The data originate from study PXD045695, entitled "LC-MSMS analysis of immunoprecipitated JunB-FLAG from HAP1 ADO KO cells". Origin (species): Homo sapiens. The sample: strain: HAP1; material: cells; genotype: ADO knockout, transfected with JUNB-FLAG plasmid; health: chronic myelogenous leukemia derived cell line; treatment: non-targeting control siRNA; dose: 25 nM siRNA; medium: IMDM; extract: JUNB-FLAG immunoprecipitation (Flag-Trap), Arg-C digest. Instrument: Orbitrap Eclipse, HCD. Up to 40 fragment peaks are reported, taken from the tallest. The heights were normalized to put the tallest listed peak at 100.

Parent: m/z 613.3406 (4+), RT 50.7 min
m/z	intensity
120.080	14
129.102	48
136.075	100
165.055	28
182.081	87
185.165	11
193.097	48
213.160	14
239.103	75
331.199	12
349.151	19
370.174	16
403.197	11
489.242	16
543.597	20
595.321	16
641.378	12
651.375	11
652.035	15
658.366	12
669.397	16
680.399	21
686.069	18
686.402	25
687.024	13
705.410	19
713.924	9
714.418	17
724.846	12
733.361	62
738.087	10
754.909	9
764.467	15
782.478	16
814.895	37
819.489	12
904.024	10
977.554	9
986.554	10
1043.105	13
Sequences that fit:
1. EGIKQLLKQGSVQKVYNGLQGY | 90%
Elemental formula: C110H180N30O33
Error: +0.2 ppm
Share of listed intensity explained: 39%
Bonds covered: 6 of 21
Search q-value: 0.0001
Organism: Homo sapiens
Measured neutral mass: 2449.333 Da
Order taken from the database: E1-L6, K8-V12, K14-Q20
Annotation:
- imm. Y, 136.075
- y1, 182.081
- y2, 239.103
- y3-H2O, 349.151
- b12++, 641.378
- b6, 669.397
- b13++, 705.410
- b20+++, 738.087
- b7-H2O, 764.467
- b7, 782.478